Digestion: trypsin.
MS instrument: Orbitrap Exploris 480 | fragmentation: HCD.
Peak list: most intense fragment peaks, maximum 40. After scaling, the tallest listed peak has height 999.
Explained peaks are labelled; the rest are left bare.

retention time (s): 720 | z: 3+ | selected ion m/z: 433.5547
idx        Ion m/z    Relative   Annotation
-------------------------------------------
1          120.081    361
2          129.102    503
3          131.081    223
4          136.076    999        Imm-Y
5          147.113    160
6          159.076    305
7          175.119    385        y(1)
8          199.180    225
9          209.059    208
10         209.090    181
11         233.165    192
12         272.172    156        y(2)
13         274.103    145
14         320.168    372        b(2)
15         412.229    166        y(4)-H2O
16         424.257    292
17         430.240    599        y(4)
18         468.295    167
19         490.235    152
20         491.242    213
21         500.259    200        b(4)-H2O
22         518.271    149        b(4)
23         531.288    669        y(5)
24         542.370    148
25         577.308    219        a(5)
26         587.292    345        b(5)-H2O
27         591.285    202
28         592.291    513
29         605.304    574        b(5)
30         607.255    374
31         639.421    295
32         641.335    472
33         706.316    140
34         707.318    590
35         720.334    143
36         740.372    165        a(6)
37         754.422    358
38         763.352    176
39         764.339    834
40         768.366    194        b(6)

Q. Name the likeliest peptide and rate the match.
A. RYPTSYTGTPR
Probability: 99%

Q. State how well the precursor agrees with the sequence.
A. m/z (calc) = 433.5544; error = +0.6 ppm.

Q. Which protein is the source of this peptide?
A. HNH Cas9-type domain-containing protein (Amuc_2010, B2UP49), residues 1091 to 1101.

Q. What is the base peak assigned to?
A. m/z 136.076 is assigned as Imm-Y, that is, the immonium ion of tyrosine.

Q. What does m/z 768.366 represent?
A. The signal at m/z 768.366 corresponds to b(6), namely the first 6 residues (RYPTSY), charge 1+.